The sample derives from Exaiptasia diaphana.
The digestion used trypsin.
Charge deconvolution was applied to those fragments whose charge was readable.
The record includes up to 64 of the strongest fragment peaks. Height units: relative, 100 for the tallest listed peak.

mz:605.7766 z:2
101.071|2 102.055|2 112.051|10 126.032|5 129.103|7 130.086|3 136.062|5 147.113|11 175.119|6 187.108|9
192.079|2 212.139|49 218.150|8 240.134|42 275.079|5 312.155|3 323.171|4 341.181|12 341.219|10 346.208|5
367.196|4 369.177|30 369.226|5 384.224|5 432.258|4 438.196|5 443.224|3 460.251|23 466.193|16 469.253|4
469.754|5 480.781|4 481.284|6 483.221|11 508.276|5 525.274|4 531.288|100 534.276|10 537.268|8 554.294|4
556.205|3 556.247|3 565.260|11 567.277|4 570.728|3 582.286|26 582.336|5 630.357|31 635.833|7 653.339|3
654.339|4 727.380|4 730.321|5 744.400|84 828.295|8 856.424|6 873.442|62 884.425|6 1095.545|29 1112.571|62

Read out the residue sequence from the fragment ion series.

Converting the precursor at m/z 605.7766 (2+) to neutral mass gives 1209.539 Da.

y ladder from the C-terminus, baseline water + proton = 19.018:
y1 147.113: +128.095 = K
y2 218.150: +71.037 = A
y3 346.208: +128.058 = Q
y4 460.251: +114.043 = N
y5 531.288: +71.037 = A
y6 630.357: +99.069 = V
y7 744.400: +114.043 = N
y8 873.442: +129.042 = E
Difference between MH+ and the last y ion: 337.10 = an unassigned stretch

Result: [337.10]ENVANQAK, incomplete where a mass is shown.

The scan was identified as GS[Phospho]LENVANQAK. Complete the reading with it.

Gap 337.10 -> GS[Phospho]L (337.104)
Total: 1209.539 Da calculated, 1209.539 Da from the precursor.

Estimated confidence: almost certain
Fragment ions:
  101.071 Q immonium
  102.055 E immonium
  129.103 y(1)-H2O
  130.086 y(1)-NH3
  147.113 y(1)
  218.150 y(2)
  240.134 b(3)-H3PO4
  346.208 y(3)
  369.177 b(4)-H3PO4
  443.224 y(4)-NH3
  460.251 y(4)
  483.221 b(5)-H3PO4
  531.288 y(5)
  582.286 b(6)-H3PO4
  630.357 y(6)
  744.400 y(7)
  873.442 y(8)